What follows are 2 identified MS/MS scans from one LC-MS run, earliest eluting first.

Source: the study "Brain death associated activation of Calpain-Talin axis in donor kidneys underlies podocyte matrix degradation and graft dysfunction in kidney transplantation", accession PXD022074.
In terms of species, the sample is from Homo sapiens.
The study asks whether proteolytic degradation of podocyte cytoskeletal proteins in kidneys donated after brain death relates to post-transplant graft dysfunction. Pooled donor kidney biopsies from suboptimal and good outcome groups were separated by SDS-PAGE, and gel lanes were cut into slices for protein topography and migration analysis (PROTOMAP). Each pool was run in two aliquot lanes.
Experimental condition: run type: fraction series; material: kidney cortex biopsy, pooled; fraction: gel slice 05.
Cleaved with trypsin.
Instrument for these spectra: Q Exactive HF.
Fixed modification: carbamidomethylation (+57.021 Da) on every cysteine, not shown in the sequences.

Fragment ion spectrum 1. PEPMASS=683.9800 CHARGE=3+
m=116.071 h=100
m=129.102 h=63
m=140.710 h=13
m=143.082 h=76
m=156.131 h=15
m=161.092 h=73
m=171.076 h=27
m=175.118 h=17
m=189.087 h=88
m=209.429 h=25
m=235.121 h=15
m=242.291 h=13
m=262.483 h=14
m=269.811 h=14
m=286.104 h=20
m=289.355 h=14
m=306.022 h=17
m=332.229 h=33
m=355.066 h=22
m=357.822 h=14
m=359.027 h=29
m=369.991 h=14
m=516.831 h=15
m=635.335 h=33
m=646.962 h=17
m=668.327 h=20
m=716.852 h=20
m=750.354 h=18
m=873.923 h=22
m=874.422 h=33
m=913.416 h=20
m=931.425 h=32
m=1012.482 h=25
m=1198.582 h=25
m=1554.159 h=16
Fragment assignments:
332.229  y3
635.335  y6
750.354  y7
913.416  y8
1012.482  y9
1198.582  y11
668.327  y12(2+)
716.852  y13(2+)
873.923  y16(2+)
931.425  y17(2+)
189.087  b2
129.102  y1-H2O
171.076  b2-H2O
286.104  b3-H2O
161.092  a2
874.422  y16(2+)+i
Plausible peptides:
1) STDGQEPHSVVYDTSN[Deamidated]GKK | very high, 98%
Formula: C85H132N24O35
Theoretical neutral mass: 2048.9287 Da
Explained intensity: 55%
Backbone bonds with an ion: 10 of 18
Species: Homo sapiens
Stretches of unproven order: S1-T2, G4-E6, S9-V10, T14-N16, G17-K19

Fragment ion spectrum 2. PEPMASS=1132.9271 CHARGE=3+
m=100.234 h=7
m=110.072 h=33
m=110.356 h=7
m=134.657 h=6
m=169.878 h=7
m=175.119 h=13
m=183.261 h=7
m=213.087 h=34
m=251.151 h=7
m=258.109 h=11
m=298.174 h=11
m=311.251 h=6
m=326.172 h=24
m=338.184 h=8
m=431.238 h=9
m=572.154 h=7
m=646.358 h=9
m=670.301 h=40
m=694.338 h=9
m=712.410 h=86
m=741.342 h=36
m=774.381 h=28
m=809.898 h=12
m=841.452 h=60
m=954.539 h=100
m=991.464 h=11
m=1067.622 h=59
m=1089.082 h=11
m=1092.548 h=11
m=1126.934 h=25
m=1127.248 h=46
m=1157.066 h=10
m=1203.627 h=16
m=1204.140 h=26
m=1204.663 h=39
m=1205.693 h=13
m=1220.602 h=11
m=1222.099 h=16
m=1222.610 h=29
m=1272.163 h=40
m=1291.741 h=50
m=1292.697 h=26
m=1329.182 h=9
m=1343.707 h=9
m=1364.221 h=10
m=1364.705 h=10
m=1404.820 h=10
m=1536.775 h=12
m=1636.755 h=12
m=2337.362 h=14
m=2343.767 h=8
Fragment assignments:
175.119  y1
431.238  y4
712.410  y7
841.452  y8
954.539  y9
1067.622  y10
1204.663  y11
646.358  y12(2+)
1404.820  y13
1089.082  y20(2+)
1203.627  y22(2+)
1272.163  y23(2+)
1364.221  y25(2+)
213.087  b2
326.172  b3
670.301  b6
741.342  b7
1092.548  b10
1220.602  b11
1222.099  b22(2+)
774.381  b14-H2O(2+)
809.898  b15-H2O(2+)
1157.066  b21-NH3(2+)
298.174  a3
1126.934  precursor-H2O(3+)
1127.248  precursor-NH3(3+)
251.151  internal-LH
258.109  internal-QE
338.184  internal-ISH
110.072  immonium H
1222.610  b22(2+)+i
Plausible peptides:
1) [Delta:H(2)C(2)]-EGISQEALHTQMLTAVQEISHLIEPLANAAR | high, 90%
Theoretical neutral mass: 3395.7507 Da
Explained intensity: 77%
Backbone bonds with an ion: 17 of 30
Species: Homo sapiens
Stretches of unproven order: E1-G2, S4-E6, M12-E18, P25-A27, N28-A30